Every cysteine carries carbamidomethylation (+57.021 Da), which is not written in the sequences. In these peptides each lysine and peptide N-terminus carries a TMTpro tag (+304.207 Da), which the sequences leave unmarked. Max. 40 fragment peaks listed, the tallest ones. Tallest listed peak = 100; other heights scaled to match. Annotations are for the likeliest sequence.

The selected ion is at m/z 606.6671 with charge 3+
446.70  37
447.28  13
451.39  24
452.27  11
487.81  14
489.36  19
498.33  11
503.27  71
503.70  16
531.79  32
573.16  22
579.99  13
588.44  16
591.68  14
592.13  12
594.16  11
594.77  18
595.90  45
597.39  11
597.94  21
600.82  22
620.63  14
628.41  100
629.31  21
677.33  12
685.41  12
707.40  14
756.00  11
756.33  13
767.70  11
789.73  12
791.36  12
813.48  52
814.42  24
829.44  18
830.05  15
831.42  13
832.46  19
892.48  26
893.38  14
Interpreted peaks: 628.41 is y6, 813.48 is y8, 707.40 is b3, 892.48 is b5, 503.27 is b6++, 531.79 is b7++, 595.90 is b8++, 600.82 is precursor-H2O+++, 629.31 is y6 isotope, 814.42 is y8 isotope, 893.38 is b5 isotope
Peptide: ELCQGLGQPGSVLR - probable, 90%
PTMs: only the fixed ones
Elemental formula: C71[13C]7H133N21[15N]2O24S
Calculated monoisotopic mass: 1816.9790 Da
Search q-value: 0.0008
Organism: Homo sapiens
Residues the ladder does not order: E1-C3, Q4-G5, P9-R14

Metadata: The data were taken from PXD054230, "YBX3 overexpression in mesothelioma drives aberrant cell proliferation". The sample was taken from Homo sapiens. Sample details: material: cultured cells; mixed conditions: mesothelioma patient-derived cell lines 7T, 8T, 13T and healthy primary control cells. Digestion was done with trypsin. Instrument: Orbitrap Fusion Lumos, CID. Fragment m/z values are accurate only to about 0.5.